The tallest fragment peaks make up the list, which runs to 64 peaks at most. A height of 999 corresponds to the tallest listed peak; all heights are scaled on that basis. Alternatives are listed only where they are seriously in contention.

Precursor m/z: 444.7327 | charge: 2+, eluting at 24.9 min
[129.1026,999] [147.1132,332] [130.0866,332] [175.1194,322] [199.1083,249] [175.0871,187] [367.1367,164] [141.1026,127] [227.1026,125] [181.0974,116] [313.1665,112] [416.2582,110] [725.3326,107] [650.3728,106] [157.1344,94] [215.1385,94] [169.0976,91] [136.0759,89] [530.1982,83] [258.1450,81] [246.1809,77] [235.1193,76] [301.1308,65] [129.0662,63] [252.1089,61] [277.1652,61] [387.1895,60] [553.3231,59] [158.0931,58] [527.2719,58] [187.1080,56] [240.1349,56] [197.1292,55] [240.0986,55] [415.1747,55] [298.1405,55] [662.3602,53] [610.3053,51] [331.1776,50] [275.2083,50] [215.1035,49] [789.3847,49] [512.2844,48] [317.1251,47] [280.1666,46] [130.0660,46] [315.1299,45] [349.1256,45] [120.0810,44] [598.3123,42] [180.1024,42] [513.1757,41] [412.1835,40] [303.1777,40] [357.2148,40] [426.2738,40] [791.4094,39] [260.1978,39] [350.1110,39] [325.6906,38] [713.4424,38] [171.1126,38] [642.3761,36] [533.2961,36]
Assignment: VN(+0.98)NHYLK
Est. probability: 80%
Not ruled out: VNN(+0.98)HYLK [15%]
The fragments leave the site open.
Protein's organism: Treponema denticola
Peaks accounted for, taking the likeliest candidate: 129.1026: y1-H2O+, 130.0866: y1-NH3+, 136.0759: immonium Y, 147.1132: y1+, 187.1080: a2+, 215.1035: b2+, 260.1978: y2+, 725.3326: b6-NH3+, 789.3847: y6+

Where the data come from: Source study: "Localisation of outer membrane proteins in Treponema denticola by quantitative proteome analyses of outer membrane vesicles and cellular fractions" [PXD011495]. The specimen is from Treponema denticola ATCC 35405. The sample: strain: ATCC 35405. Enzyme used for proteolysis: trypsin. Fragment spectra were generated by HCD and measured on Q Exactive.